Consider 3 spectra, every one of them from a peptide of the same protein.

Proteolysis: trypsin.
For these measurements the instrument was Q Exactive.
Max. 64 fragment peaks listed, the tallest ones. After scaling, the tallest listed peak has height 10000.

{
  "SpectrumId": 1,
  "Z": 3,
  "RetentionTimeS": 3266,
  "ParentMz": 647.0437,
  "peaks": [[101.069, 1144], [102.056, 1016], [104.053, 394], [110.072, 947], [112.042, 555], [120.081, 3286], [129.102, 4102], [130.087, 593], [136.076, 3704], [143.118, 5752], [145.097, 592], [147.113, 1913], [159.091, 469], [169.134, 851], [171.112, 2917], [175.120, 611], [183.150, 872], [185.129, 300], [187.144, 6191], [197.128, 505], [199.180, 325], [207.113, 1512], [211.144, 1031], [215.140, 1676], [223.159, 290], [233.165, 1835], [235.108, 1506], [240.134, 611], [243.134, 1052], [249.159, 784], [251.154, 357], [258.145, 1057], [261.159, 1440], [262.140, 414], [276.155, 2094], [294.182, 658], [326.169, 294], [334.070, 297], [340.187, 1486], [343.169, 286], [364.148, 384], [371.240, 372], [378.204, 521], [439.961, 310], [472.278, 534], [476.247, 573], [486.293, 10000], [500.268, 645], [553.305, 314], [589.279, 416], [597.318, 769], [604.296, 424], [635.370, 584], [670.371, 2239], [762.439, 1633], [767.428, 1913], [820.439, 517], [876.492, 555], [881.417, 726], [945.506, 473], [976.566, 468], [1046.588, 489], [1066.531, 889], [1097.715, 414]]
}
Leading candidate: AVLEKEPPVTIYLPLEK - 99%
Annotation: 147.113 is y1 | 276.155 is y2 | 486.293 is y4 | 762.439 is y6 | 976.566 is y8 | 635.370 is y11^2 | 171.112 is b2 | 670.371 is b6 | 767.428 is b7 | 129.102 is y1-H2O | 130.087 is y1-NH3 | 258.145 is y2-H2O | 876.492 is y15-NH3^2 | 1046.588 is b10-H2O | 143.118 is a2 | 169.134 is internal PV-CO | 183.150 is internal LP-CO | 187.144 is internal TI-CO | 197.128 is internal PV | 211.144 is internal LP | 215.140 is internal TI | 243.134 is internal LE | 294.182 is internal PPV | 340.187 is internal PLE | 378.204 is internal TIY | 500.268 is internal LEKE | 102.056 is immonium E | 136.076 is immonium Y

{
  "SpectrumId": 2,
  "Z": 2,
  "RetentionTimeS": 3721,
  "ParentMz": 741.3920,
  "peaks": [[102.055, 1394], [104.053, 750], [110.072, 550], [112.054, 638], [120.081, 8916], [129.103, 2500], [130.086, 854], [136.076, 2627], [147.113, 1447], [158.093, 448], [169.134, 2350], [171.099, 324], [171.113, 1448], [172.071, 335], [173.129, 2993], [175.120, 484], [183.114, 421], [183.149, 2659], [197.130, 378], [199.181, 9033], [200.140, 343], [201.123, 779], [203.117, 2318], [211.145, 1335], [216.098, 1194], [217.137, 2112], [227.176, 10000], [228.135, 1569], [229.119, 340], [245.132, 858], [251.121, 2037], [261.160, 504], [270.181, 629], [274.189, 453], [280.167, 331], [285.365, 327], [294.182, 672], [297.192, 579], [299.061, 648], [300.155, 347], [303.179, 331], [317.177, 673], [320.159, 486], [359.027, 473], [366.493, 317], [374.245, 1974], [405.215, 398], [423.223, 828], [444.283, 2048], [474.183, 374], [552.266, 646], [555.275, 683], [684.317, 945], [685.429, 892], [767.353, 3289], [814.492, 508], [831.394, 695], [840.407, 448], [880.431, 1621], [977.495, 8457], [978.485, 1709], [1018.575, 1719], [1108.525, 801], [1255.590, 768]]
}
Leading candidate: LIFMPLSQEEFK - 99%
Annotation: 147.113 is y1 | 294.182 is y2 | 423.223 is y3 | 552.266 is y4 | 767.353 is y6 | 880.431 is y7 | 977.495 is y8 | 1108.525 is y9 | 1255.590 is y10 | 227.176 is b2 | 374.245 is b3 | 129.103 is y1-H2O | 130.086 is y1-NH3 | 405.215 is y3-H2O | 199.181 is a2 | 173.129 is internal LS-CO | 183.114 is internal LS-H2O | 183.149 is internal PL-CO | 201.123 is internal LS | 211.145 is internal PL | 216.098 is internal SQ | 261.160 is internal IF | 474.183 is internal SQEE | 555.275 is internal PLSQE | 684.317 is internal PLSQEE | 102.055 is immonium E | 104.053 is immonium M | 120.081 is immonium F

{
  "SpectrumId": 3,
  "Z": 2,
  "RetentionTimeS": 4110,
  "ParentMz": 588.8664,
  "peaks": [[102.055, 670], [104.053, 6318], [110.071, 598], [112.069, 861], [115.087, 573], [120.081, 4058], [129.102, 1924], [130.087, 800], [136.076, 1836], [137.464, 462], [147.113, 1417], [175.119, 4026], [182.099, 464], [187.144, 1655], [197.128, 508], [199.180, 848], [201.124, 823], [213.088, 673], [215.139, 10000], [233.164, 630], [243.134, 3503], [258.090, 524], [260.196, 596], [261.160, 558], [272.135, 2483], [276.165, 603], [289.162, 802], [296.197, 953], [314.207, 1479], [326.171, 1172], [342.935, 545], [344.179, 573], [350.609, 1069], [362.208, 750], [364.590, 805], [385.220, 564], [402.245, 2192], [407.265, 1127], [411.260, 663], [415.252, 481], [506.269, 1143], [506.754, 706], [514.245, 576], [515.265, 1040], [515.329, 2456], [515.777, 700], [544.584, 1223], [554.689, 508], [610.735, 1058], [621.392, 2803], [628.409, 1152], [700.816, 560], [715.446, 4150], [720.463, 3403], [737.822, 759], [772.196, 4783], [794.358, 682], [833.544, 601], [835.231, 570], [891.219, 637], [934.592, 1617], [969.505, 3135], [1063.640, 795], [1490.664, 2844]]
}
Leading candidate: LETLVTLFLK - 99%
Annotation: 147.113 is y1 | 260.196 is y2 | 407.265 is y3 | 621.392 is y5 | 720.463 is y6 | 833.544 is y7 | 934.592 is y8 | 1063.640 is y9 | 243.134 is b2 | 344.179 is b3 | 129.102 is y1-H2O | 130.087 is y1-NH3 | 326.171 is b3-H2O | 215.139 is a2 | 296.197 is internal TLV-H2O | 314.207 is internal TLV | 362.208 is internal TLF | 415.252 is internal TLVT | 102.055 is immonium E | 120.081 is immonium F

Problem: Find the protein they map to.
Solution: Lipoprotein (TPE_1915, S6A8T5, Treponema pedis).

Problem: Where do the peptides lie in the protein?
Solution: AVLEKEPPVTIYLPLEK (76-92), LIFMPLSQEEFK (108-119), LETLVTLFLK (330-339).

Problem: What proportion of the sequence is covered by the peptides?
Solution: 39 of 954 residues, which is 4%.